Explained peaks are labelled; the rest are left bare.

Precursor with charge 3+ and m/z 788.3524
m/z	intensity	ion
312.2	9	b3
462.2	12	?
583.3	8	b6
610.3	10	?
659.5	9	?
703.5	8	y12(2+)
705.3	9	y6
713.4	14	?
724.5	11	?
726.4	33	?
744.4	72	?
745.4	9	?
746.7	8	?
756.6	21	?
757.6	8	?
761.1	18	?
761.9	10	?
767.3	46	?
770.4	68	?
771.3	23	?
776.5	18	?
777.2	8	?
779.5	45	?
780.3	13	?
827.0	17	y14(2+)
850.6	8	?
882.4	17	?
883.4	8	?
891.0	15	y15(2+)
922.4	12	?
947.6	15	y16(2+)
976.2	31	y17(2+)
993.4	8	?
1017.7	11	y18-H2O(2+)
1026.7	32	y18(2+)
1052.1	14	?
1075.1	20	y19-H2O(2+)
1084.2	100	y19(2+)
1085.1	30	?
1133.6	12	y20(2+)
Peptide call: PVDTGIQC(+57.02)SISM(+15.99)SEHEANSER
Assignment confidence: very likely, 90%
Molecular formula: C93H151N29O39S2; Error: +8.0 ppm; Cleavages seen: 9 of 20; Peptide ends: one end was not made by the enzyme

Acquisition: Conditions of this sample: run type: standard; material: synthetic tryptic peptide pool. The instrument in this experiment was Orbitrap Fusion ETD; ions were fragmented by CID. MS2 resolution: low (0.5 m/z tolerance). These are synthetic peptides, not a digest.